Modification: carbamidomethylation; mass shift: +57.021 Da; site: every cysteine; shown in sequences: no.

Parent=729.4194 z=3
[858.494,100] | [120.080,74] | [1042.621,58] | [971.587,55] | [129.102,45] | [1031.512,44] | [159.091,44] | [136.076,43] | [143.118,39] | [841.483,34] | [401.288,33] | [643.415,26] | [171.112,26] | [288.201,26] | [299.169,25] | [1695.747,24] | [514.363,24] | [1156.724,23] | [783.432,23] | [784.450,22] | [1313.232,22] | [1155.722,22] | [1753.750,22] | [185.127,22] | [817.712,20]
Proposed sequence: GLQYAAQEGLLALQSELLRI
Match probability: 0.90
Error: +11.7 ppm; Matched intensity: 67%; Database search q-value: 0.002
Marked peaks: 288.201 = y2; 401.288 = y3; 514.363 = y4; 643.415 = y5; 858.494 = y7; 971.587 = y8; 1042.621 = y9; 1155.722 = y10; 171.112 = b2; 299.169 = b3; 1031.512 = b10; 841.483 = y7-17; 143.118 = a2; 185.127 = int. LA; 136.076 = Imm-Y; 1156.724 = y10 iso1

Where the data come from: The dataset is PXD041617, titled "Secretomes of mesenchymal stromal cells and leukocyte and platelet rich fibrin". Species: Homo sapiens. Experimental condition: material: L-PRF conditioned medium; extract: conditioned medium, 3 kDa ultrafiltration. Peptides were produced with trypsin as the protease. Fragment spectra were generated by HCD and measured on LTQ Orbitrap Elite.